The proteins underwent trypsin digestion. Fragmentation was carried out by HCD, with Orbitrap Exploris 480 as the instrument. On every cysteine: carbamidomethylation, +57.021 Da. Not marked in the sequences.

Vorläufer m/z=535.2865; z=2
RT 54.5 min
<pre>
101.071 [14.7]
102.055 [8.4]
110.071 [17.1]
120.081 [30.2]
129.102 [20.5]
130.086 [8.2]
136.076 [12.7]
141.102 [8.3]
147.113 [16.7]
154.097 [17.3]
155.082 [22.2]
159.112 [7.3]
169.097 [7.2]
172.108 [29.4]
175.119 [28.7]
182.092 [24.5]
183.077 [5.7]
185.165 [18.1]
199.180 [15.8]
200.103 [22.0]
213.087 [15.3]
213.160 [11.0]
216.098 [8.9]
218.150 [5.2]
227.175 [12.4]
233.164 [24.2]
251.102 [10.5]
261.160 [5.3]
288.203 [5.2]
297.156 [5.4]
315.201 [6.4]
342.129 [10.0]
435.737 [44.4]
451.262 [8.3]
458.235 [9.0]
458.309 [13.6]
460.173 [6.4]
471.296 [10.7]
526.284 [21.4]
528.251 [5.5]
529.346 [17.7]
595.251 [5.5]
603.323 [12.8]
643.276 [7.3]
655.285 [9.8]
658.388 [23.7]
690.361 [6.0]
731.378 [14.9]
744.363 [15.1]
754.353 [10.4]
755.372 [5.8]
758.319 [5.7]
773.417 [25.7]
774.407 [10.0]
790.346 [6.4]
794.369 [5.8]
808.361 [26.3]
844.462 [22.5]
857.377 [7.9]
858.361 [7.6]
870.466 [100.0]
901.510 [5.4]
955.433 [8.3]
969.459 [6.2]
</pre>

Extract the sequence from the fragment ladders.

The neutral mass calculated from the precursor m/z 535.2865 and charge 2+ is 1068.558 Da.

We read the y series from the C-terminus, starting from water plus a proton (19.018):
y1 175.119: +156.101 = R
y2 288.203: +113.084 = L/I
y4 458.309: +170.106 = maybe A + V, or G + L/I; order not shown
y5 529.346: +71.037 = A
y6 658.388: +129.042 = E
y7 773.417: +115.029 = D
y8 870.466: +97.049 = P
Gap from the last y ion to MH+: 199.10 = maybe A + Q; order not shown

From a start of one proton (1.007), the b ions read from the N-terminal end:
b2 200.103: +199.096 = maybe A + Q; order not shown
b3 297.156: +97.053 = P

Combined: [199.096]PDEA[170.106]LR. These steps give only the mass of each gap. Any L could be I.

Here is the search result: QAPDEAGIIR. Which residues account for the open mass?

QA accounts for the 199.096 gap (calc. 199.096).
GI accounts for the 170.106 gap (calc. 170.106).
The peptide's calculated mass is 1068.556 Da.

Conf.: secure, 99%
Ion assignments:
101.071	a(1)
102.055	Imm-E
141.102	internal-AP-CO
169.097	internal-AP
172.108	a(2)
175.119	y(1)
182.092	b(2)-H2O
183.077	b(2)-NH3
199.180	internal-II-CO
200.103	b(2)
213.087	internal-PD
227.175	internal-II
288.203	y(2)
297.156	b(3)
342.129	internal-PDE
435.737	y(8)(2+)
458.309	y(4)
526.284	p-H2O(2+)
529.346	y(5)
658.388	y(6)
773.417	y(7)
870.466	y(8)